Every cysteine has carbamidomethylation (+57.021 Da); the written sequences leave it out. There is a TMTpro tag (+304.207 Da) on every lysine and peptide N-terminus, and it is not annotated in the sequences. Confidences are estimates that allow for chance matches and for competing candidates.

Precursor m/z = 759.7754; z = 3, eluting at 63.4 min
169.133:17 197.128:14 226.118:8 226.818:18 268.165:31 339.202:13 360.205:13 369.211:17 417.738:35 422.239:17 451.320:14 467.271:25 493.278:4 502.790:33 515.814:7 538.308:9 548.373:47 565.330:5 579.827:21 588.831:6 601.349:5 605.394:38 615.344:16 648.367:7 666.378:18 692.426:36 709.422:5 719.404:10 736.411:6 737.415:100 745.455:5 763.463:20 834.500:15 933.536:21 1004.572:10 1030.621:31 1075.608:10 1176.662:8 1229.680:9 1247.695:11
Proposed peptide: PYTAPVAATAPVAASGPK - 0.99
Modifications: only the fixed ones
Molecular formula: C92[13C]14H171N21[15N]4O29
Theoretical neutral mass: 2276.3026 Da
Error: +0.8 ppm
Explained intensity: 71%
Bonds covered: 14 of 17
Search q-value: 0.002
Measured neutral mass: 2276.304 Da
Peak labels:
- internal PV-CO, 169.133
- internal PV, 197.128
- internal APV, 268.165
- internal APVA, 339.202
- internal TAPV, 369.211
- y1, 451.320
- y8²⁺, 515.814
- y2, 548.373
- b2, 565.330
- y3, 605.394
- b3-H2O, 648.367
- b3, 666.378
- y4, 692.426
- a4, 709.422
- b4-H2O, 719.404
- b4, 737.415
- y5-H2O, 745.455
- y5, 763.463
- y6, 834.500
- b6, 933.536
- b7, 1004.572
- y8, 1030.621
- b8, 1075.608
- b9, 1176.662
- b10-H2O, 1229.680
- b10, 1247.695

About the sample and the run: The enzyme used for digestion was trypsin. MS used: Orbitrap Fusion Lumos.